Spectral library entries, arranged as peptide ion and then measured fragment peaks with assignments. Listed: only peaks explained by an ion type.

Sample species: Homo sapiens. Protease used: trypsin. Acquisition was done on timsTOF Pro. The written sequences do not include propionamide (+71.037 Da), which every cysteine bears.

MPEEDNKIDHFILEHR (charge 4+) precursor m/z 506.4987
312.1812 | 0.133 (y2)
424.1932 | 0.046 (y3-17)
441.2208 | 0.225 (y3)
471.1727 | 0.097 (internal PEED)
474.5917 | 0.049 (y11^3)
476.2632 | 0.104 (y7^2)
554.3054 | 0.477 (y4)
596.2667 | 0.050 (b10-18^2)
598.9671 | 0.062 (y14^3)
602.2114 | 0.049 (b5)
605.2726 | 0.107 (b10^2)
667.3903 | 0.575 (y5)
678.8015 | 0.064 (b11^2)
713.3085 | 0.047 (internal PEEDNK)
814.4546 | 0.173 (y6)
833.4059 | 0.062 (y13^2)
897.9415 | 0.135 (y14^2)
951.5217 | 0.120 (y7)
1066.5529 | 0.060 (y8)
1179.6309 | 0.308 (y9)
1421.7574 | 0.128 (y11)
1536.7871 | 0.198 (y12)
1647.8352 | 0.116 (y13-18)
1665.8431 | 0.274 (y13)
1776.8767 | 0.203 (y14-18)
1873.9209 | 0.304 (y15-18)
1891.9377 | 1.000 (y15)
Chance of being right: 0.99

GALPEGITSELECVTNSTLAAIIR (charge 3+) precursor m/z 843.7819
401.2897 | 0.213 (y3)
468.2478 | 0.099 (b5)
472.3256 | 0.242 (y4)
498.2551 | 0.211 (internal PEGIT)
543.3618 | 0.572 (y5)
585.2908 | 0.160 (internal PEGITS)
610.3532 | 0.105 (a7)
638.3520 | 0.459 (b7)
656.4493 | 0.655 (y6)
658.3568 | 0.151 (y12-17^2)
731.3976 | 0.106 (y13^2)
739.3929 | 0.110 (b8)
757.4921 | 0.703 (y7)
826.4222 | 0.279 (b9)
937.4742 | 0.097 (b10-18)
941.5444 | 0.144 (y9-17)
955.4882 | 0.120 (b10)
958.5654 | 0.522 (y9)
1041.5958 | 0.103 (y10-18)
1042.5851 | 0.325 (y10-17)
1059.6124 | 1.000 (y10)
1158.6871 | 0.230 (y11)
1197.6046 | 0.233 (b12)
1332.7346 | 0.116 (y12)
1553.7477 | 0.095 (b15-18)
1685.8251 | 0.213 (b16)
2270.1838 | 0.105 (y21-18)
2288.1748 | 0.599 (y21)
Chance of being right: 0.99

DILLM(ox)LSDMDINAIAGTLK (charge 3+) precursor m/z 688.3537
342.2045 | 0.273 (b3)
489.3048 | 0.479 (y5)
602.3247 | 0.332 (b5)
602.3807 | 0.226 (y6)
651.4106 | 0.109 (b6-64)
673.4255 | 0.404 (y7)
715.4069 | 0.141 (b6)
769.4476 | 0.224 (y8-18)
770.4389 | 0.171 (y8-17)
787.4700 | 1.000 (y8)
1015.5744 | 0.172 (y10)
1163.5244 | 0.109 (b10)
Chance of being right: 0.90